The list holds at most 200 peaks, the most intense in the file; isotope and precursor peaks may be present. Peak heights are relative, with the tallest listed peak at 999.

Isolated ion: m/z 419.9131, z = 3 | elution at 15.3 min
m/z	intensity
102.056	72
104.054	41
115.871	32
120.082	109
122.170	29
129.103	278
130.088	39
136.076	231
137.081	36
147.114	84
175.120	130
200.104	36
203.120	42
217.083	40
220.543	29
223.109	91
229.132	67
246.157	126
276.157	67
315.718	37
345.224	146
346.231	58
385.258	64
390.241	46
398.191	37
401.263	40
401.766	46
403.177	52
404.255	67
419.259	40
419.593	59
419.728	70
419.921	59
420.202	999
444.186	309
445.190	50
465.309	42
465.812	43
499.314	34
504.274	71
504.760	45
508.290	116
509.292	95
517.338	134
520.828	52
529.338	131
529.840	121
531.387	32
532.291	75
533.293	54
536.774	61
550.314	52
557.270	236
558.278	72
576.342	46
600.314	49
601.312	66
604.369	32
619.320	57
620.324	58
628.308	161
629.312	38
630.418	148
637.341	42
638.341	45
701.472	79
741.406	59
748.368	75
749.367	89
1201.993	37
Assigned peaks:
* 102.056 = Imm-E
* 129.103 = y1-H2O
* 130.088 = y1-NH3
* 147.114 = y1
* 276.157 = y2
* 315.718 = y5++
* 404.255 = y3
* 444.186 = b4
* 445.190 = b4 isotope
* 517.338 = y4
* 557.270 = b5
* 558.278 = b5 isotope
* 600.314 = a6
* 628.308 = b6
* 629.312 = b6 isotope
* 630.418 = y5
Call: RGDDLALLKEK, probability 99%
Modified residues: none
Formula: C54H96N16O18
Precursor mass error: +6.8 ppm
Bond coverage: 7 of 10
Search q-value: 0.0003
Source protein: DNA mismatch repair protein MutS (mutS, A0A8S0WGJ1)
Position in protein: 384-394
Measured neutral mass: 1256.717 Da
Order not fixed by the main ion series: R1-D4
Probably mixed in: FREVSEYVAR (3+), giving y1 175.120, y2 246.157, y3 345.224, y4 508.290, b4 532.291, b5 619.320, b6 748.368

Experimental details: Sample species: Acididesulfobacillus acetoxydans. Acididesulfobacillus acetoxydans, an acidophilic sulfate reducer, was grown with nitrate or sulfate as electron acceptor to find enzymes of dissimilatory nitrate reduction to ammonium. Comparative proteomics of four biological replicates per condition was performed. Recorded for this sample: strain: DSM 29876; material: cells; medium: anoxic basal medium with glycerol and yeast extract; time: mid-exponential phase; treatment: sulfate as electron acceptor (20 mM sulfate). The enzyme used for digestion was trypsin. The instrument was Orbitrap Exploris 480, and the fragmentation method was HCD.